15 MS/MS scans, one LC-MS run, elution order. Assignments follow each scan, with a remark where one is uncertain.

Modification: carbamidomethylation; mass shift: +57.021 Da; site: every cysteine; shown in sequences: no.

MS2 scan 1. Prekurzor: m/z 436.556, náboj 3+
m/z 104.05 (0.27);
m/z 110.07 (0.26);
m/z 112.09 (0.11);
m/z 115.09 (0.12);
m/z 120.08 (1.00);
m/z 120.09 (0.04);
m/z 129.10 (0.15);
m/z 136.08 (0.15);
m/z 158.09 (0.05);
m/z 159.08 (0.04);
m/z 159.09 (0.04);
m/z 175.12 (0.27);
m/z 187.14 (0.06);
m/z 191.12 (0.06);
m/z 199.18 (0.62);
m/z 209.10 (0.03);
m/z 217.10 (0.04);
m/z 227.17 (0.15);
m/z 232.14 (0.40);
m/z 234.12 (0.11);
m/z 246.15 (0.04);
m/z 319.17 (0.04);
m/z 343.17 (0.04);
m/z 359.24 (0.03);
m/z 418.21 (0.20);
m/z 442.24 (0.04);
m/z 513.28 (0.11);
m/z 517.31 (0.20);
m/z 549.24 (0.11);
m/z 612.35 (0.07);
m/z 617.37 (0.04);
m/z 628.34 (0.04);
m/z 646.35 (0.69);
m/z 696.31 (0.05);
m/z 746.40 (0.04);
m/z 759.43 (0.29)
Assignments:
175.12,y1
232.14,y2
418.21,y4
549.24,y5
696.31,y6
513.28,b5
612.35,b6
158.09,y1-NH3
115.09,a2
343.17,int(ADR)
442.24,int(ADRV)
104.05,imm(M)
112.09,imm(R-NH3)
120.08,imm(F)
Candidate: AADRVVFMADGR [almost certain]
Share of listed intensity explained: 48%

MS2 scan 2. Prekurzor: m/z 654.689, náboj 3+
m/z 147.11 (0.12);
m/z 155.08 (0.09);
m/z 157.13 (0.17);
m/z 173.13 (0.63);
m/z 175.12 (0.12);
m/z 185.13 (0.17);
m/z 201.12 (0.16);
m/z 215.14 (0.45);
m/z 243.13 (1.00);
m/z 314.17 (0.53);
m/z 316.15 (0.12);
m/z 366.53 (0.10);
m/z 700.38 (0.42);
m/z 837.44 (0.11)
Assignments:
175.12,y1
700.38,y6
837.44,y7
243.13,b2
314.17,b3
215.14,a2
155.08,int(PG)
157.13,int(AL-CO)
185.13,int(AL)
Candidate: LEALATSPGVSVHPLPM[+15.9949]AR [highly likely]
Share of listed intensity explained: 73%

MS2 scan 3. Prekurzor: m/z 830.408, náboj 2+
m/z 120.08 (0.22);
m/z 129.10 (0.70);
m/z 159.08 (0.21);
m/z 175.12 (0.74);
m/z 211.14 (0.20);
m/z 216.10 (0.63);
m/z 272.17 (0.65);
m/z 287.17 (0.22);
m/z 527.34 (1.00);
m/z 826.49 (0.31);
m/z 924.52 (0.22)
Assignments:
175.12,y1
272.17,y2
527.34,y4
826.49,y7
159.08,b2
216.10,b3
Candidate: SAGVDSAMDALDRVPR [highly likely]
Share of listed intensity explained: 69%

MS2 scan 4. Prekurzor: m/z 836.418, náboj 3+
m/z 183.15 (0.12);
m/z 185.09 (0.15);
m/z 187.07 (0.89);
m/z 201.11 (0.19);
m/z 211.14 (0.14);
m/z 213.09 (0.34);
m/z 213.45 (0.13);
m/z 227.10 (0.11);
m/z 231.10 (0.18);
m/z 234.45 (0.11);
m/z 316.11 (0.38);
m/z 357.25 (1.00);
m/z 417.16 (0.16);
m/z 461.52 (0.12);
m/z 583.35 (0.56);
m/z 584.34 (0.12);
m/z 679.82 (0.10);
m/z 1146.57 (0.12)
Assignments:
357.25,y3
583.35,y5
187.07,b2
316.11,b3
417.16,b4
183.15,int(PI-CO)
211.14,int(PI)
213.09,int(ET-H2O)
227.10,int(PE)
231.10,int(ET)
Candidate: ADETPMGPTGRPYHGFPIPEPLK [about even]

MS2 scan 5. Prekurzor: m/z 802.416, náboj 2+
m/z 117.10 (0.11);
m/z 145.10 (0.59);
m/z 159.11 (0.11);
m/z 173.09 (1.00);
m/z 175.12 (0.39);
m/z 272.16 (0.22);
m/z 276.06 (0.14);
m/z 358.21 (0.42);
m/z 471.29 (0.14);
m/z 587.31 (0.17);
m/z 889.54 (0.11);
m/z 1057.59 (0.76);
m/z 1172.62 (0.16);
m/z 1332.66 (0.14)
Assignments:
358.21,y4
471.29,y5
1057.59,y11
1172.62,y12
1332.66,y13
173.09,b2
272.16,b3
145.10,a2
276.06,int(CD)
Candidate: TAVCDPAYLAAIGPGK [highly likely]
Share of listed intensity explained: 80%

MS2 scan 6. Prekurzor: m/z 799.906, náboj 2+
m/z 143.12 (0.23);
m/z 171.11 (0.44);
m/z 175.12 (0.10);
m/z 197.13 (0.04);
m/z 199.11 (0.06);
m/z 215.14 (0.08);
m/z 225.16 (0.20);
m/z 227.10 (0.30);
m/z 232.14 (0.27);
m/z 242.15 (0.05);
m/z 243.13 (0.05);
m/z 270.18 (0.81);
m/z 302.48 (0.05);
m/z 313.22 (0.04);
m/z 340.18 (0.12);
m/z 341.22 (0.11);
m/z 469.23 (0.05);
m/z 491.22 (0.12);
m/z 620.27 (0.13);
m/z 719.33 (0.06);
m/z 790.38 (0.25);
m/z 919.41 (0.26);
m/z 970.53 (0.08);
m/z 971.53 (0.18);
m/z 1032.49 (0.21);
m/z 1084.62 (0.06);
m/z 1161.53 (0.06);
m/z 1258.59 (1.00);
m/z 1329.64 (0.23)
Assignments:
175.12,y1
232.14,y2
491.22,y5
620.27,y6
719.33,y7
919.41,y9
1032.49,y10
1161.53,y11
1258.59,y12
171.11,b2
270.18,b3
341.22,b4
143.12,a2
313.22,a4
199.11,int(PE-CO)
215.14,int(EI-CO)
227.10,int(PE)
243.13,int(EI)
340.18,int(PEI)
469.23,int(PEIE)
Candidate: GLVAPEIEAVESGDGR [almost certain]
Share of listed intensity explained: 80%

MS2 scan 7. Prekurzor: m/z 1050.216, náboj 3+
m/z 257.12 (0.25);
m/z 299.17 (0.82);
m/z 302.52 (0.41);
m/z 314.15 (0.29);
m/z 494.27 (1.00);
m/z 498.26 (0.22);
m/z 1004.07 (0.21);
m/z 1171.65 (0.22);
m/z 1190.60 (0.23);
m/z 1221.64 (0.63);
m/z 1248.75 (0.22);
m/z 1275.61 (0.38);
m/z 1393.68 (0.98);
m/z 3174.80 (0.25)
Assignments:
494.27,y4
1221.64,y11
1393.68,y13
299.17,b3
498.26,b5
257.12,int(QQ)
314.15,int(GQQ)
Candidate: IGQQASPVAHTVRPVVDGDAVPTMLDATFR [about even]

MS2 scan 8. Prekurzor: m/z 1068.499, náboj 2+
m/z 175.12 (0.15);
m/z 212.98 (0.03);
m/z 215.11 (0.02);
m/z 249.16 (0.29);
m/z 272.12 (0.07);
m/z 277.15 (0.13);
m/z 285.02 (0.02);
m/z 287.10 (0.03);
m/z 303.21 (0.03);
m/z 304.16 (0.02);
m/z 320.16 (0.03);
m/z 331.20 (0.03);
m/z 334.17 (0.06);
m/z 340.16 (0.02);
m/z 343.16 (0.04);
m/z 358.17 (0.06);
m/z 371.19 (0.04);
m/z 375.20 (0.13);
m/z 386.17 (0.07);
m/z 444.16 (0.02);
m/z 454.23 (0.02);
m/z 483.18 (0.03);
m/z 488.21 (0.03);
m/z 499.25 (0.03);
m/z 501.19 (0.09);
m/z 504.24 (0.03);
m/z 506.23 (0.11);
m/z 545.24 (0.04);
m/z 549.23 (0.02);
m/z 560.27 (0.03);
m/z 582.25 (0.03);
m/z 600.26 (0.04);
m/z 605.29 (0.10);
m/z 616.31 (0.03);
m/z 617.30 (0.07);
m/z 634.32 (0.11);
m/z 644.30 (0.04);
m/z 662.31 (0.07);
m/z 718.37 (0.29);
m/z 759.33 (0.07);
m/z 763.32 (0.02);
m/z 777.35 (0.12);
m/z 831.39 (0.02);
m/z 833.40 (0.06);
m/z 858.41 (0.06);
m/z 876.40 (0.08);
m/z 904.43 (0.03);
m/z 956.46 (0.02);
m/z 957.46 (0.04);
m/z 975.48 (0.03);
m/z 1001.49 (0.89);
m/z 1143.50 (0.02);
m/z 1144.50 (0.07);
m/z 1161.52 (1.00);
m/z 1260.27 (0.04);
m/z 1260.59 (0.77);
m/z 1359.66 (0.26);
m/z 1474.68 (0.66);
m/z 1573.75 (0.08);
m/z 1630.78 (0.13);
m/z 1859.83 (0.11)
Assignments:
175.12,y1
304.16,y2
375.20,y3
504.24,y4
605.29,y5
718.37,y6
833.40,y7
904.43,y8
1001.49,y9
1161.52,y10
1260.59,y11
1359.66,y12
1474.68,y13
1573.75,y14
1630.78,y15
1859.83,y18
277.15,b2
334.17,b3
506.23,b5
662.31,b7
777.35,b8
876.40,b9
975.48,b10
358.17,y3-NH3
1143.50,y10-H2O
1144.50,y10-NH3
488.21,b5-H2O
545.24,b6-H2O
644.30,b7-H2O
759.33,b8-H2O
858.41,b9-H2O
957.46,b10-H2O
249.16,a2
634.32,a7
272.12,int(DGV)
287.10,int(GGDG)
343.16,int(LGGD)
371.19,int(GVDV)
Candidate: YLGGDGVDVVCPADLTEAER [almost certain]
Share of listed intensity explained: 89%

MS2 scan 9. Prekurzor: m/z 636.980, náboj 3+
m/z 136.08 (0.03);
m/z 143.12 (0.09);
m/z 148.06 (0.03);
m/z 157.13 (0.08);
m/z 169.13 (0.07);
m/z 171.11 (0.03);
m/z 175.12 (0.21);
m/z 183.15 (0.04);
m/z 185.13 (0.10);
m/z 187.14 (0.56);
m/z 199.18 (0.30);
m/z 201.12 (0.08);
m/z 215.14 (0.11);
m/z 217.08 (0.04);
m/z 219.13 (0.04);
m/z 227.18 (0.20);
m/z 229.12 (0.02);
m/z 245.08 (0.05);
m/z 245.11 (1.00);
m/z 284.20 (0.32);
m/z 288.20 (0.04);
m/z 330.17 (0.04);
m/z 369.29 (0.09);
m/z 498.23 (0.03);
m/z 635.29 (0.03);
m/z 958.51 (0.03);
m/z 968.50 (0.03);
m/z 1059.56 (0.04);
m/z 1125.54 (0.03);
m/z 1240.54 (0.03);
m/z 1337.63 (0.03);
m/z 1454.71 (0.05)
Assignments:
148.06,y1
245.11,y2
215.14,b2
330.17,b3
187.14,a2
157.13,int(AL-CO)
185.13,int(AL)
217.08,int(DT)
136.08,imm(Y)
Candidate: TLDTFEALYRDEPLPE [highly likely]
Share of listed intensity explained: 51%

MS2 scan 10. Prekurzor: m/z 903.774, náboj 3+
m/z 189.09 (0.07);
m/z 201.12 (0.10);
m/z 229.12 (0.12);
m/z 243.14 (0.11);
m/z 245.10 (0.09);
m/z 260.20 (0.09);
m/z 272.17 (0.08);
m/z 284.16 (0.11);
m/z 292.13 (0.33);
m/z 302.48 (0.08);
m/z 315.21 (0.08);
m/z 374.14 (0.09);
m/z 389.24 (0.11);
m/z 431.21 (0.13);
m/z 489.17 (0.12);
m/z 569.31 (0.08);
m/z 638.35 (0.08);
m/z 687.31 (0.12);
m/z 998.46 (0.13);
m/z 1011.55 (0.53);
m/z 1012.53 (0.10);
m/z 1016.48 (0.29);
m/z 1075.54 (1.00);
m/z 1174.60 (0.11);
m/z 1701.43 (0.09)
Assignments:
260.20,y2
389.24,y3
1075.54,y9
1174.60,y10
189.09,b2
431.21,b4
1016.48,b9
284.16,b3-H2O
998.46,b9-H2O
201.12,int(EV-CO)
229.12,int(EV)
243.14,int(LE)
245.10,int(PM[+15.9949])
292.13,int(YQ)
374.14,int(PM[+15.9949]E)
489.17,int(PM[+15.9949]ED)
687.31,int(PM[+15.9949]EDVV)
Candidate: STLEVEDEIYQVEVPM[+15.9949]EDVVEIK [highly likely]
Share of listed intensity explained: 74%

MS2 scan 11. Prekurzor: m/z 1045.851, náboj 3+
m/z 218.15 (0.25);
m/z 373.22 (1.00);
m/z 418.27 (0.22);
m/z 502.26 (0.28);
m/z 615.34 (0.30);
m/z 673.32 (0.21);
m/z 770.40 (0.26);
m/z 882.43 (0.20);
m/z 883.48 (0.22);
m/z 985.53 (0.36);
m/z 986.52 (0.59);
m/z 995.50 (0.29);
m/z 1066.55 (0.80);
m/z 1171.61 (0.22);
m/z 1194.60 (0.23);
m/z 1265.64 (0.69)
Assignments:
218.15,y2
418.27,y4
882.43,y8
995.50,y9
1066.55,y10
1194.60,y11
1265.64,y12
770.40,b8
883.48,b9
Candidate: VLAGTEQAIAELSADGGESAAQAIM[+15.9949]TTDTVAK [highly likely]
Share of listed intensity explained: 52%
Another precursor seems to contribute: HIITGAGISYGDNAADFGTTWGEALLEPTR (3+, m/z 1045.18): y3 373.22, y4 502.26, y5 615.34, y9 985.53, y10 1171.61

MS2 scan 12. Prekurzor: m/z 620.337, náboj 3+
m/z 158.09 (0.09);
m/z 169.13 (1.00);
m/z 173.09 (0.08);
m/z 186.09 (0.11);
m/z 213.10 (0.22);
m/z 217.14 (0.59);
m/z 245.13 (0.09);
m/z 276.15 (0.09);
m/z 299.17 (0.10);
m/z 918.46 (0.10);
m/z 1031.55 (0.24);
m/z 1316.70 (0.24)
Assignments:
276.15,y2
918.46,y7
1031.55,y8
1316.70,y11
245.13,b2
217.14,a2
158.09,int(NA-CO)
186.09,int(NA)
299.17,int(NAI)
Candidate: LMNAITALLEEIRDEK [more likely than not] or LMNAITALLEELRDEK [less likely]
The sequence fits with Ile and with Leu.

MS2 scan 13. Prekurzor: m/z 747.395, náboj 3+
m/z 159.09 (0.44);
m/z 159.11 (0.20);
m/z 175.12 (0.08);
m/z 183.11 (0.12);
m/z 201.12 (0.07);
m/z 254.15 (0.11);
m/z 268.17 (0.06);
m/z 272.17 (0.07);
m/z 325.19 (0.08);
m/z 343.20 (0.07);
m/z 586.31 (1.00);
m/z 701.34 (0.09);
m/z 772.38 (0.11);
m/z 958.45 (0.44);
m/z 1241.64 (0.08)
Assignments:
175.12,y1
586.31,y4
701.34,y5
772.38,y6
958.45,y7
1241.64,y10
201.12,b2
343.20,b4
183.11,b2-H2O
254.15,b3-H2O
325.19,b4-H2O
159.09,imm(W)
Candidate: VTAAAFAPNGVALVWADPWQR [highly likely]
Share of listed intensity explained: 89%

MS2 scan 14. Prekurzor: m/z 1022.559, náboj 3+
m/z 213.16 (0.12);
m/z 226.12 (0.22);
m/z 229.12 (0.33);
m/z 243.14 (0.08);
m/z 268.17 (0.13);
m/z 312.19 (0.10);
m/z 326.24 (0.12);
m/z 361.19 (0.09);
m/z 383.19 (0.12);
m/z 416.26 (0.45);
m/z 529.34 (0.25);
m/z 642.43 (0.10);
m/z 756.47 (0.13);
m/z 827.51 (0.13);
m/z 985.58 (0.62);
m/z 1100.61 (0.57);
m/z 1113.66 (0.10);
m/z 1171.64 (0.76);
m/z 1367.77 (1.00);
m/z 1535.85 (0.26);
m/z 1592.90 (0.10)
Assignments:
416.26,y4
529.34,y5
642.43,y6
756.47,y7
827.51,y8
985.58,y10
1100.61,y11
1171.64,y12
1367.77,y14
1535.85,y16
1592.90,y17
229.12,b2
226.12,int(GPA)
243.14,int(LE)
268.17,int(APV)
383.19,int(PVAD)
Candidate: VEVGGIGTLEEILYGPAPVADGTANLIGALR [highly likely]
Share of listed intensity explained: 91%

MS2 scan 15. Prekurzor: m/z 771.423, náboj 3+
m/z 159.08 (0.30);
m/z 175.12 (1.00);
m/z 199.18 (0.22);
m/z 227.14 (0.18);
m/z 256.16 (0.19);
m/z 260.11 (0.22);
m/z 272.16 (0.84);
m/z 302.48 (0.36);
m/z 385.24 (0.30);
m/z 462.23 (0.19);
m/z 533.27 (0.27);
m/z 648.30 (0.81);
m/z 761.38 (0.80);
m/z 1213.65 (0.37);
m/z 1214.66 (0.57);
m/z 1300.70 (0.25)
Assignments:
175.12,y1
462.23,y4
533.27,y5
648.30,y6
761.38,y7
1213.65,y11
159.08,b2
272.16,b3
385.24,b4
256.16,int(IAA)
260.11,int(MQ)
Candidate: SALLIAALMQSPELLLDATADR [highly likely]
Share of listed intensity explained: 77%

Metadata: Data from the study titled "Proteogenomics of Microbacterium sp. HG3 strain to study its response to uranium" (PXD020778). The sample was sourced from Microbacterium sp. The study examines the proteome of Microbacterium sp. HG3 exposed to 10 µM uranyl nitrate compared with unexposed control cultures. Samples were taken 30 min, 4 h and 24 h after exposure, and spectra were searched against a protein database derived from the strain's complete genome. The sample: strain: HG3. Cleaved with trypsin. Acquisition instrument: Q Exactive HF.